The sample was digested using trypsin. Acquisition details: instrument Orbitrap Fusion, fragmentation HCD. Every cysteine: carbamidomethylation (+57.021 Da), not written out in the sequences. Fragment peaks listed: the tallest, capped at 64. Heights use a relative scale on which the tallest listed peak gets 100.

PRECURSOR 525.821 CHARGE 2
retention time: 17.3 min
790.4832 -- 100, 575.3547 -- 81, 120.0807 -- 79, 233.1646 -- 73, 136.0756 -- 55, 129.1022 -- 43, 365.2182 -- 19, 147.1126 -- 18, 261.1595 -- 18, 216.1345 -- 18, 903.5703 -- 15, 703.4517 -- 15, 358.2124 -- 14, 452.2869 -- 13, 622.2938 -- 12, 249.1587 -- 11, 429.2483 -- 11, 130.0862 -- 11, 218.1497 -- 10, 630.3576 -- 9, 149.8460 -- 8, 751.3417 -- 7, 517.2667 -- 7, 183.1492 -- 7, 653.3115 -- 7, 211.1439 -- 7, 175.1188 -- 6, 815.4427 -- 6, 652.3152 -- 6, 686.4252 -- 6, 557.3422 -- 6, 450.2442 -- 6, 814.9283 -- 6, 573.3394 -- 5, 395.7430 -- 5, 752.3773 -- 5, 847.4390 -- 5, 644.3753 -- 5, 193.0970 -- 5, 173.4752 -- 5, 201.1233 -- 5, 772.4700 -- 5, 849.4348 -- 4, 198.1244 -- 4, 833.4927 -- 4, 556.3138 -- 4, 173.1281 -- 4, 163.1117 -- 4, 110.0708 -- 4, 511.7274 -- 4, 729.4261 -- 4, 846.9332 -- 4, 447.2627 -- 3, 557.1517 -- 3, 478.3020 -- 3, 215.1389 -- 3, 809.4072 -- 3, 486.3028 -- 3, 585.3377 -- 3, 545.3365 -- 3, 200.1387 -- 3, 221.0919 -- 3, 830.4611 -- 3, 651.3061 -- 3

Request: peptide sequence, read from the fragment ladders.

The precursor m/z of 525.821 at charge 2+ translates to a neutral mass of 1049.627 Da.

The y-ion series, read from the C-terminus, with a start of 19.018 (water plus a proton):
y1 147.1126: +128.0948 = K
y2 218.1497: +71.0371 = A
y3 365.2182: +147.0685 = F
y4 478.3020: +113.0838 = L/I
y5 575.3547: +97.0527 = P
y6 703.4517: +128.0970 = K
y7 790.4832: +87.0315 = S
y8 903.5703: +113.0871 = L/I
Last y -> MH+ (whole peptide): 147.06 = F

The b series is read from the N-terminus and starts from a proton (1.007):
b2 261.1595: +260.1522 = a gap that may be F + L/I (this step gives no order)
b? 573.3394: +312.1799 = an unassigned stretch
b? 686.4252: +113.0858 = L/I
b? 833.4927: +147.0675 = F
From the final b ion to the whole peptide (MH+ minus water): 199.13 = a gap that may be A + K (this step gives no order)

FLSKPIFAK, calculated mass 1049.627 Da, is the peptide that was matched. The masses do not tell L from I, so that choice is not read from the ladders.

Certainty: secure
Explained peaks: 120.0807: imm F, 129.1022: y1-H2O, 130.0862: y1-NH3, 147.1126: y1, 183.1492: PI-CO internal, 198.1244: SK-H2O internal, 200.1387: y2-H2O, 201.1233: y2-NH3, 211.1439: PI internal, 216.1345: SK internal, 218.1497: y2, 233.1646: a2, 261.1595: b2, 358.2124: PIF internal, 365.2182: y3, 395.7430: y7^2+, 429.2483: PIFA internal, 452.2869: y8^2+, 478.3020: y4, 556.3138: b5-NH3, 573.3394: b5, 575.3547: y5, 686.4252: b6, 703.4517: y6, 772.4700: y7-H2O, 790.4832: y7, 833.4927: b7, 903.5703: y8